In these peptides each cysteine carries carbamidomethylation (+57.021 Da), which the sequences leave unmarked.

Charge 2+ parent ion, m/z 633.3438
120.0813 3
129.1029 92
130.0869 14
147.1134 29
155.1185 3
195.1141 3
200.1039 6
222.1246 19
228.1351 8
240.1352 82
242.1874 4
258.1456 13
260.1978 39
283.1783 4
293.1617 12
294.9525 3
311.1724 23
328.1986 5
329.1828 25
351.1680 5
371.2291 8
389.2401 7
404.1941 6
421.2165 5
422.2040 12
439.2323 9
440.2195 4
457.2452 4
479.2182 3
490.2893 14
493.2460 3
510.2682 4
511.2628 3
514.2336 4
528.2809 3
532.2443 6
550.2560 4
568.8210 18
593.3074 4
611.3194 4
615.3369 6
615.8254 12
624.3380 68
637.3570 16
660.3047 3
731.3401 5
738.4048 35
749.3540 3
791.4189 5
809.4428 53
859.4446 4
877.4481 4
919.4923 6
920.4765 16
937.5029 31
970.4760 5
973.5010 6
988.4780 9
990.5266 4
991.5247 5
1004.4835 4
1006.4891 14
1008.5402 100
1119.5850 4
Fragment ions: 147.1134 is y1; 260.1978 is y2; 389.2401 is y3; 490.2893 is y4; 637.3570 is y5; 738.4048 is y6; 809.4428 is y7; 937.5029 is y8; 1008.5402 is y9; 568.8210 is y10^2; 258.1456 is b2; 329.1828 is b3; 457.2452 is b4; 528.2809 is b5; 877.4481 is b8; 1006.4891 is b9; 129.1029 is y1-H2O; 130.0869 is y1-NH3; 242.1874 is y2-H2O; 371.2291 is y3-H2O; 919.4923 is y8-H2O; 920.4765 is y8-NH3; 990.5266 is y9-H2O; 240.1352 is b2-H2O; 311.1724 is b3-H2O; 440.2195 is b4-NH3; 510.2682 is b5-H2O; 611.3194 is b6-H2O; 988.4780 is b9-H2O; 624.3380 is precursor-H2O^2; 200.1039 is int. AQ; 328.1986 is int. KAQ; 479.2182 is int. TFTE; 120.0813 is imm F
Peptide: EKAQATFTEIK (confidence 99%)
Explained intensity: 81%
Bond coverage: 10 of 10
Order taken from the database: none

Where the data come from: The specimen is from Homo sapiens. Proteins were subjected to digestion with trypsin. Spectra were acquired by HCD fragmentation.